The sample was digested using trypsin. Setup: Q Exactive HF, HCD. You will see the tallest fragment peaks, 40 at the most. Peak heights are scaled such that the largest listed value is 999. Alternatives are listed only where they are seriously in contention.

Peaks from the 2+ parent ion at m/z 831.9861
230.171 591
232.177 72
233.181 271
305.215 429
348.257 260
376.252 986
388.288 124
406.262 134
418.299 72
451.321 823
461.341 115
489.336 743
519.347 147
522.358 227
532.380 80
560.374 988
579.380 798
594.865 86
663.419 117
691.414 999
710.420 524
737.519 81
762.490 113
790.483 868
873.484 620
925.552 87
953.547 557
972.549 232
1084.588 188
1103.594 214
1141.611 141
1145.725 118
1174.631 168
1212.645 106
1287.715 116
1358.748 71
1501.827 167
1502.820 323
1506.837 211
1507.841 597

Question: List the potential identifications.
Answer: (tmtpro)-ALAMVYMGAK(tmtpro)
Probability correct: 99%

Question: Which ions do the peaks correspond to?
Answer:
- y1, 451.32
- y2, 522.36
- y3, 579.38
- y4, 710.42
- y5, 873.48
- y6, 972.55
- y7, 1103.59
- y8, 1174.63
- y9, 1287.72
- b1, 376.25
- b2, 489.34
- b3, 560.37
- b4, 691.41
- b5, 790.48
- b6, 953.55
- b7, 1084.59
- b8, 1141.61
- b9, 1212.65
- a1, 348.26
- a2, 461.34
- a3, 532.38
- a4, 663.42
- a5, 762.49
- a6, 925.55
- intact tag, 305.22

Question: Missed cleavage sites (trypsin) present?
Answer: Missed cleavages: none.

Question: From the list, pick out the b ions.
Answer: b1, b2, b3, b4, b5, b6, b7, b8 and b9.

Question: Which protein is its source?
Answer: Serpin B6 (SERPINB6, P35237), residues 37 to 46.

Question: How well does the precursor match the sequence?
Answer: Theoretical m/z = 831.9820, thus error = +5.0 ppm.